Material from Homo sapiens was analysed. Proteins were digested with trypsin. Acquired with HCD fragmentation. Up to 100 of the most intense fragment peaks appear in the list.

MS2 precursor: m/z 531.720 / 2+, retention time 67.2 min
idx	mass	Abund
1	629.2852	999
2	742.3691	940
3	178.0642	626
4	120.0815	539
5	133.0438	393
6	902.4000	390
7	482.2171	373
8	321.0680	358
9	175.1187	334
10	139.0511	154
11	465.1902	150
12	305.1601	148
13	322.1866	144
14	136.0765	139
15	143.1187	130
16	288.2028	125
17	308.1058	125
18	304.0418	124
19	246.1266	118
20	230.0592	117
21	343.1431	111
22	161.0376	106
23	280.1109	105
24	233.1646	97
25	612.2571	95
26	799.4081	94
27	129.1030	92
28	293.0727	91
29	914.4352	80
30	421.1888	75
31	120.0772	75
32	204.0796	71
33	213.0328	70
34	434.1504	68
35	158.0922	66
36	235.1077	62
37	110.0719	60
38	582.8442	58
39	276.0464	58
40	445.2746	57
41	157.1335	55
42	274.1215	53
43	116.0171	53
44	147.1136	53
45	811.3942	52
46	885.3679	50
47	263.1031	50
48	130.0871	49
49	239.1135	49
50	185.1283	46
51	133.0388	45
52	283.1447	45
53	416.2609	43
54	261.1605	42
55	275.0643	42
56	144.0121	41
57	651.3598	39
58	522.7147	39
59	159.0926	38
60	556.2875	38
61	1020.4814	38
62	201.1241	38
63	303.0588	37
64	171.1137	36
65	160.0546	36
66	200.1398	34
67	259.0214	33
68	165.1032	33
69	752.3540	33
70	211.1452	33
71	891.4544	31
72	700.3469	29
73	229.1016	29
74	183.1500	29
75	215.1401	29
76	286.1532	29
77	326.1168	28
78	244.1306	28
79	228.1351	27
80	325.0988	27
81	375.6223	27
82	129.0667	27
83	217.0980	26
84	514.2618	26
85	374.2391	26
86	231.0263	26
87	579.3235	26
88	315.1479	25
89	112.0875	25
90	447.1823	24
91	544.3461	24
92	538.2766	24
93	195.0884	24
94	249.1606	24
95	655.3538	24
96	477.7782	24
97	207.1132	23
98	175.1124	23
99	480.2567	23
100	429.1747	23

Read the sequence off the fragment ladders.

Given a precursor m/z of 531.720 and a charge of 2+, the neutral mass equals 1061.425 Da.

Reading from the C-terminal end, the y series starts at water plus a proton (19.018):
y1 175.1187: +156.1009 = R
y2 322.1866: +147.0679 = F
y3 482.2171: +160.0305 = C(+57.02)
y4 629.2852: +147.0681 = F
y5 742.3691: +113.0839 = L/I
y6 902.4000: +160.0309 = C(+57.02)
Step from the final y ion to the whole peptide (MH+): 160.03 = C(+57.02)

b series, N-terminal end first, starting from the mass of a proton (1.007):
b2 321.0680: +320.0607 = maybe C(+57.02) + C(+57.02)
b3 434.1504: +113.0824 = L/I

Assigned peptide C[Carbamidomethyl]C[Carbamidomethyl]LFC[Carbamidomethyl]FR, theoretical mass 1061.425 Da. The mass differences alone cannot distinguish L from I.

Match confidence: firm, 99%
Interpreted peaks:
imm. R-NH3: 112.0875
imm. F: 120.0815
a1: 133.0438
y1-NH3: 158.0922
y1: 175.1187
int LF-CO: 233.1646
int C[Carbamidomethyl]L-CO: 246.1266
int LF: 261.1605
int C[Carbamidomethyl]L: 274.1215
int FC[Carbamidomethyl]-CO: 280.1109
a2: 293.0727
b2-H2O: 303.0588
y2-NH3: 305.1601
int FC[Carbamidomethyl]: 308.1058
y4^2: 315.1479
b2: 321.0680
y2: 322.1866
int C[Carbamidomethyl]LF: 421.1888
b3: 434.1504
y3-NH3: 465.1902
y3: 482.2171
prec-H2O^2: 522.7147
y4-NH3: 612.2571
y4: 629.2852
y5: 742.3691
y6-NH3: 885.3679
y6: 902.4000